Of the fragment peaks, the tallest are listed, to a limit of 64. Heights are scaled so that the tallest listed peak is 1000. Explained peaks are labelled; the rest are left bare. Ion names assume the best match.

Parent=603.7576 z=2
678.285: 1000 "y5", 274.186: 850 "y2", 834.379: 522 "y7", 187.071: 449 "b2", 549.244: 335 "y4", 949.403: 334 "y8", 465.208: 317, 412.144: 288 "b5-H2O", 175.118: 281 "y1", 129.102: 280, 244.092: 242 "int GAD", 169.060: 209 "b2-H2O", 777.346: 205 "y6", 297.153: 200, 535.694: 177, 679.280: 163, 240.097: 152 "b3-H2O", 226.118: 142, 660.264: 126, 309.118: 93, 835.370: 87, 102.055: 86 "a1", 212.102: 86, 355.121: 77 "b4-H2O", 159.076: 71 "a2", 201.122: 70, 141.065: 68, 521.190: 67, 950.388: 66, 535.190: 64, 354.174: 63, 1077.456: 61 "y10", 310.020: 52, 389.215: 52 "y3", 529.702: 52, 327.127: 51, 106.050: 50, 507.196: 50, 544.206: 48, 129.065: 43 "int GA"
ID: EGADGVEC[Carbamidomethyl]DVR 0.99
Chemical formula: C46H75N15O21S | Explained intensity: 69% | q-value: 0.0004 | Measured neutral mass: 1205.501 Da

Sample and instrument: Sample details: organism: Mycobacterium smegmatis; material: cell lysate immunoprecipitate; treatment: anti-FLAG pull-down; time: 12 h growth. Proteins were digested with trypsin. The peptide ions were fragmented by HCD; the mass spectrometer was orbitrap.